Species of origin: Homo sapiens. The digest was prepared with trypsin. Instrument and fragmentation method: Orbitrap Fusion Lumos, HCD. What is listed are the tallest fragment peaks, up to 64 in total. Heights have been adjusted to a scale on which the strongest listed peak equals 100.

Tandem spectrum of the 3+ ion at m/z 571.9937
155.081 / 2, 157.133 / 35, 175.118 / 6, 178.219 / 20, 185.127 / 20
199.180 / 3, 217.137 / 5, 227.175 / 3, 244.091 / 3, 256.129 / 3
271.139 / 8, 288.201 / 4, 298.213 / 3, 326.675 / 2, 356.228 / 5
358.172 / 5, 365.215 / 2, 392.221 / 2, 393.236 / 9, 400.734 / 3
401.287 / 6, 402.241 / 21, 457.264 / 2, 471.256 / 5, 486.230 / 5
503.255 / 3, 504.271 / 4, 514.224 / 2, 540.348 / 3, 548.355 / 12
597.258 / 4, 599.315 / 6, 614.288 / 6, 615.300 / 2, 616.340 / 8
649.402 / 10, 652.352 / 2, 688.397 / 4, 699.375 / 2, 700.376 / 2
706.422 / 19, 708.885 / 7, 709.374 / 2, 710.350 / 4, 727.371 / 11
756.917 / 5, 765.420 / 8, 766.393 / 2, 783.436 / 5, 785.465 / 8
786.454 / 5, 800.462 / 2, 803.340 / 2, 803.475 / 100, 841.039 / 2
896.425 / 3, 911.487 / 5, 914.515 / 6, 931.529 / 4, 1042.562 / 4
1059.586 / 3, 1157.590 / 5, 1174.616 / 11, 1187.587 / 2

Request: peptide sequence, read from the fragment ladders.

The uncharged mass of the precursor at m/z 571.9937 (3+) is 1712.959 Da.

y ladder (C-terminus first), start = water + proton (19.018):
y1 175.118: +156.100 = R
y2 288.201: +113.083 = L/I
y3 401.287: +113.086 = L/I
y4 548.355: +147.068 = F
y5 649.402: +101.047 = T
y6 706.422: +57.020 = G
y7 803.475: +97.053 = P
y8 931.529: +128.054 = Q
y9 1059.586: +128.057 = Q
y10 1174.616: +115.030 = D
How far from the last y ion to MH+? 539.35 = a gap that this step does not resolve

Starting from a proton (1.007), the b series reads from the N-terminus:
b2 185.127: +184.120 = possibly A + L/I
b3 298.213: +113.086 = L/I
b(n) 540.348: +242.135 = possibly E + L/I, or K + N
b(n) 783.436: +243.088 = possibly D + Q, or E + N, or G + W
b(n) 911.487: +128.051 = Q

Sequence with mass gaps: [184.120]L[242.135]DQQPGTFLLR. L is written for L/I.

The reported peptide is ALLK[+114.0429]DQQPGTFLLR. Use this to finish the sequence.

184.120 Da is AL, whose residues add up to 184.121.
242.135 Da is K[+114.0429], whose residues add up to 242.138.
The whole peptide comes to 1712.957 Da, against 1712.959 measured.

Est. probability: 99%
Matched peaks:
y(1) +R: 175.118
y(2) +L: 288.201
y(3) +L: 401.287
y(4) +F: 548.355
y(5) +T: 649.402
y(6) +G: 706.422
y(7) +P: 803.475
y(7)++: 402.241
y(8) +Q: 931.529
y(9) +Q: 1059.586
y(10) +D: 1174.616
y(11)++ +K[+114.0429]: 708.885
y(12)++ +L: 765.420
b(2) +AL: 185.127
b(3) +L: 298.213
b(4) +K[+114.0429]: 540.348
b(6) +DQ: 783.436
b(6)++: 392.221
b(7) +Q: 911.487
y(7)-H2O: 785.465
y(7)-NH3: 786.454
y(7)-H2O++: 393.236
y(8)-NH3: 914.515
y(8)-H2O++: 457.264
y(9)-NH3: 1042.562
y(10)-NH3: 1157.590
y(11)-NH3++: 700.376
y(12)-NH3++: 756.917
a(2): 157.133
internal-PG: 155.081
internal-LL-CO: 199.180
internal-LL: 227.175
internal-DQ: 244.091
internal-PGT: 256.129
internal-LK[+114.0429]: 356.228
internal-K[+114.0429]D: 358.172
internal-LK[+114.0429]D: 471.256
internal-K[+114.0429]DQ: 486.230
internal-LK[+114.0429]DQ: 599.315
internal-K[+114.0429]DQQ: 614.288